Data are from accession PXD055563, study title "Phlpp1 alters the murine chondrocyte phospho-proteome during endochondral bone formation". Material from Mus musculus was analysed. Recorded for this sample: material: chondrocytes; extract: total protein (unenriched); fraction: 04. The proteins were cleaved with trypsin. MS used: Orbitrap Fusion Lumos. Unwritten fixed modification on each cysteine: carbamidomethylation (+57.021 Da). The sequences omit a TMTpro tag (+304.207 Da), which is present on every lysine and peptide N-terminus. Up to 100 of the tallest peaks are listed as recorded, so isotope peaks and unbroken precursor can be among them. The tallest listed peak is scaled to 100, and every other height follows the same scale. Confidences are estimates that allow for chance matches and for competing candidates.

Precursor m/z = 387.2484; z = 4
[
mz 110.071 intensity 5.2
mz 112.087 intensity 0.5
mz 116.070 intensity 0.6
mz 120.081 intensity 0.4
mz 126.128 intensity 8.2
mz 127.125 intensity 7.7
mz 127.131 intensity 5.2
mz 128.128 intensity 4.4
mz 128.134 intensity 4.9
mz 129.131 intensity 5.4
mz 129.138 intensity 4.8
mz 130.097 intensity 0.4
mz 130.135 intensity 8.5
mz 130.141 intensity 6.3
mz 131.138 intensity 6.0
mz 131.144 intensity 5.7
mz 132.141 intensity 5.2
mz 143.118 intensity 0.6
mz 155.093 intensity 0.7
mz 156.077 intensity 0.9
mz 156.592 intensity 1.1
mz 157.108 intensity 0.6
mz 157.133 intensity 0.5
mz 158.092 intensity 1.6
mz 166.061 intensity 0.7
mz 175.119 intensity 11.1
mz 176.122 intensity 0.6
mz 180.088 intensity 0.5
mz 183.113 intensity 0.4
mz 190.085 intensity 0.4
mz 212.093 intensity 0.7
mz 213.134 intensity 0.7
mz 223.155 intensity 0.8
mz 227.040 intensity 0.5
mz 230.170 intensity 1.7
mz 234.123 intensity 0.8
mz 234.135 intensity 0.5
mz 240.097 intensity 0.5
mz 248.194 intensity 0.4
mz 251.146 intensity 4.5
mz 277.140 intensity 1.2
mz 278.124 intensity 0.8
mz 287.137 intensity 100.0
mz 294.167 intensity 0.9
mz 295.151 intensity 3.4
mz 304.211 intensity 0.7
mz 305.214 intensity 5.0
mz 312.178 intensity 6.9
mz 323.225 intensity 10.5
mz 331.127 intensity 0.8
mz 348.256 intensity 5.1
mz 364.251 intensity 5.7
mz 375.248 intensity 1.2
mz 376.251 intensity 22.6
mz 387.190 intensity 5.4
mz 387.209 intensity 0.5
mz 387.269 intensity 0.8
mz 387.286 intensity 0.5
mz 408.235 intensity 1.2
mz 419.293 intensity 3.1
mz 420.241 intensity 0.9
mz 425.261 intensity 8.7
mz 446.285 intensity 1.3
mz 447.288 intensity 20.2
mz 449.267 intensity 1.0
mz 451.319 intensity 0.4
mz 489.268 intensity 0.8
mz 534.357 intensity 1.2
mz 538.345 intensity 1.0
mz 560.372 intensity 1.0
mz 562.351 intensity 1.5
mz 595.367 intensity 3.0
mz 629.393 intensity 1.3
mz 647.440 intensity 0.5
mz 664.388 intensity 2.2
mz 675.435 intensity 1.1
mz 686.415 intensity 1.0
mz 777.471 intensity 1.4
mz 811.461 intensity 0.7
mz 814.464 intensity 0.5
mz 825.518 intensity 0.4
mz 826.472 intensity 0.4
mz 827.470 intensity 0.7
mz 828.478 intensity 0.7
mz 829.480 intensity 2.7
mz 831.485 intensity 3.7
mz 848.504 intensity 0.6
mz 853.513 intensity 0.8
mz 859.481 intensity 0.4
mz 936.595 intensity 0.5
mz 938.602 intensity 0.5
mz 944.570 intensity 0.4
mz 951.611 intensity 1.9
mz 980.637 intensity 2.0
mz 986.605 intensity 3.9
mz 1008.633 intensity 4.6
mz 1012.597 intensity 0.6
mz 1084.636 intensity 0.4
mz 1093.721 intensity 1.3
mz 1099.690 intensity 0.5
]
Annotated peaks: -
Shortlist: no peptide assigned
Neutral mass: 1544.964 Da